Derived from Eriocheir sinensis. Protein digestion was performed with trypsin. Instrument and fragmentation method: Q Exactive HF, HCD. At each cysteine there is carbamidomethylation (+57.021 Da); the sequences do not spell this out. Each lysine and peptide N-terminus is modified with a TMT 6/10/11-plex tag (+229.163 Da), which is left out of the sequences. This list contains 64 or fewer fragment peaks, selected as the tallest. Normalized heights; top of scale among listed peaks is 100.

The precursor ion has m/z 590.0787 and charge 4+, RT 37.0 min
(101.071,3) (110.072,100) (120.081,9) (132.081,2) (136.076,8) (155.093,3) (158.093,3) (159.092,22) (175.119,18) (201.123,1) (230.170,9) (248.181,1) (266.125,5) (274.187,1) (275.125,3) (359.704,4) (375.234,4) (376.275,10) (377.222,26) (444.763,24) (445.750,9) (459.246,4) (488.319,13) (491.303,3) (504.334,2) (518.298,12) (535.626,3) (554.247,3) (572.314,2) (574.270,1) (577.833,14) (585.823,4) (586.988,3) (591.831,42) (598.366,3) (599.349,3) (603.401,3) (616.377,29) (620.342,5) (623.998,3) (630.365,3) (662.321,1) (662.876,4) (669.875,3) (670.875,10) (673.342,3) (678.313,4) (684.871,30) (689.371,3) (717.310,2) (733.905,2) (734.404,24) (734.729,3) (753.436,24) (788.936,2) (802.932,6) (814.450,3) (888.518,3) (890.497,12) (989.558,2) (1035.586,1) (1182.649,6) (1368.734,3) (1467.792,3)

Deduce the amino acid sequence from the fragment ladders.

Precursor (4+) at m/z 590.0787: neutral mass 2356.286 Da.

Reading from the C-terminal end, the y series starts at water plus a proton (19.018):
y1 175.119: +156.101 = R
y2 274.187: +99.068 = V
y3 375.234: +101.047 = T
y4 488.319: +113.085 = L/I
y5 616.377: +128.058 = Q
y6 753.436: +137.059 = H
y7 890.497: +137.061 = H
y8 989.558: +99.061 = V
Interval from the last y ion to the full peptide (MH+): 1367.73 = a stretch of undetermined residues

b ladder as read from the N-terminus, with a proton (1.007) as the base:
b 888.518: +887.511 = a stretch of undetermined residues
b 1035.586: +147.068 = F
b 1182.649: +147.063 = F
b 1368.734: +186.085 = W
b 1467.792: +99.058 = V

Together the steps give [gap 887.511]FFWVHHQLTVR, with each open stretch written as its mass. Each L may be isoleucine.

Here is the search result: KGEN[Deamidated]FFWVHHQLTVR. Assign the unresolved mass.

The gap of 887.511 is [TMT6plex]-K[TMT6plex]GEN[Deamidated], calculated 887.512.
Total: 2356.285 Da calculated, 2356.286 Da from the precursor.

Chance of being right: 95%
Peak annotations:
imm(Q) 101.071
imm(H) 110.072
imm(F) 120.081
y(1)-NH3 158.093
imm(W) 159.092
y(1) 175.119
internal TV 201.123
intact tag 230.170
internal HQ 266.125
y(2) 274.187
internal HH 275.125
y(3) 375.234
y(6)++ 377.222
b(4)++ 444.763
y(7)++ 445.750
y(4) 488.319
b(5)++ 518.298
b(9)+++ 535.626
prec-NH3++++ 585.823
b(6)++ 591.831
y(5)-H2O 598.366
y(5)-NH3 599.349
y(5) 616.377
b(11)+++ 623.998
b(7)++ 684.871
b(8)++ 734.404
y(6) 753.436
b(9)++ 802.932
b(4) 888.518
y(7) 890.497
y(8) 989.558
b(5) 1035.586
b(6) 1182.649
b(7) 1368.734
b(8) 1467.792